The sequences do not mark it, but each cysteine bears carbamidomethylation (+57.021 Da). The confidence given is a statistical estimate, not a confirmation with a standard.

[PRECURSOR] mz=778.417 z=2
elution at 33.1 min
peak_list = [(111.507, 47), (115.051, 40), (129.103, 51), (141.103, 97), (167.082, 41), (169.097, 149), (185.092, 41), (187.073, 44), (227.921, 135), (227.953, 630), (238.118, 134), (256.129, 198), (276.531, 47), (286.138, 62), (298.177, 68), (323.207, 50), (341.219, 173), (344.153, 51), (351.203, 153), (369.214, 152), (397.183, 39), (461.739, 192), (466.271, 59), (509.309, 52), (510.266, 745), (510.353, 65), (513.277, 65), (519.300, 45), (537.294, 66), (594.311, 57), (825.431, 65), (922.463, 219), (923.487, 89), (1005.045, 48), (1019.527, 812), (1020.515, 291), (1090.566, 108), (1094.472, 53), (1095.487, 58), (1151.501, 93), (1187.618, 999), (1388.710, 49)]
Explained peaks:
141.103,a2
167.082,PS-H2O internal
169.097,b2
185.092,PS internal
238.118,b3-H2O
256.129,b3
298.177,PSL internal
341.219,a4
351.203,b4-H2O
369.214,b4
461.739,y10²⁺
466.271,b5
510.266,y11²⁺
513.277,y5
519.300,b6-H2O
594.311,y13²⁺
825.431,y9
922.463,y10
1019.527,y11
1090.566,y12
1187.618,y13
Likeliest peptide: APSLPAPPPSGAPGSPR 0.99
Formula: C69H110N20O21
Calculated mass: 1554.8154 Da
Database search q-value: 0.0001
Source protein: Ankyrin repeat domain 34A (Ankrd34a, B2RW11)
Position in protein: 446-462
Observed mass: 1554.819 Da
Residues the ladder does not order: A1-P2, P9-A12, P13-R17

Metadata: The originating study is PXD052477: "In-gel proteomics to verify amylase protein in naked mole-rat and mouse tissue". Species listed for the study: Mus musculus and Heterocephalus glaber. Tissue homogenized in RIPA, SDS-PAGE, gel bands (22-65 kDa) excised, reduced, alkylated, trypsin digested, StageTip cleanup; nanoLC C18 on Orbitrap Exploris 480 with FAIMS (-40/-60 V), DDA top 12. Conditions of this sample: extract: in-gel tryptic digest. The proteins had been digested by trypsin. Tandem mass spectra were obtained on Orbitrap Exploris 480 by means of HCD fragmentation.